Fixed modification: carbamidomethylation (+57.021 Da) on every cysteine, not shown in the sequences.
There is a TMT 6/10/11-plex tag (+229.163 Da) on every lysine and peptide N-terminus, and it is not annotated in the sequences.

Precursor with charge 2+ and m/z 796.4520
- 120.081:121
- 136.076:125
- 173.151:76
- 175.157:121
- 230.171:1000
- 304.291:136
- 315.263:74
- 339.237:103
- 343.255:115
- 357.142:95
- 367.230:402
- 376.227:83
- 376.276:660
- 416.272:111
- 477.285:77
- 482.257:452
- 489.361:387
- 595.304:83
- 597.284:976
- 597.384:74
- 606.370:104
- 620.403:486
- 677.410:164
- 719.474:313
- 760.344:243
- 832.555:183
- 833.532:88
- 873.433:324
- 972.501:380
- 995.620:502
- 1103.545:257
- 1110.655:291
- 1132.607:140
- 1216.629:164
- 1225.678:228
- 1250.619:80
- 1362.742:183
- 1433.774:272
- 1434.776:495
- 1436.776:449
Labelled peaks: 376.276: y1, 489.361: y2, 620.403: y3, 719.474: y4, 832.555: y5, 995.620: y6, 1110.655: y7, 1225.678: y8, 367.230: b1, 482.257: b2, 597.284: b3, 760.344: b4, 873.433: b5, 972.501: b6, 1103.545: b7, 1216.629: b8, 339.237: a1, 376.227: int YLV, 136.076: Y immonium, 230.171: whole tag
Interpretation: HDDYLVMLK
Confidence in the match: 99%
Other candidates: none found
Modified residues: only the fixed ones
Calculated mass: 1590.8845 Da
Precursor mass error: +3.1 ppm
Matched intensity: 71%
Backbone bonds with an ion: 8 of 8
Stretches of unproven order: none

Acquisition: The biological material was derived from Rattus norvegicus. Conditions of this sample: material: adenohypophysis; multiplexed conditions: negative control and GnRH (gonadorelin) treated. Cleaved with trypsin. Recorded with HCD fragmentation (instrument: Q Exactive HF).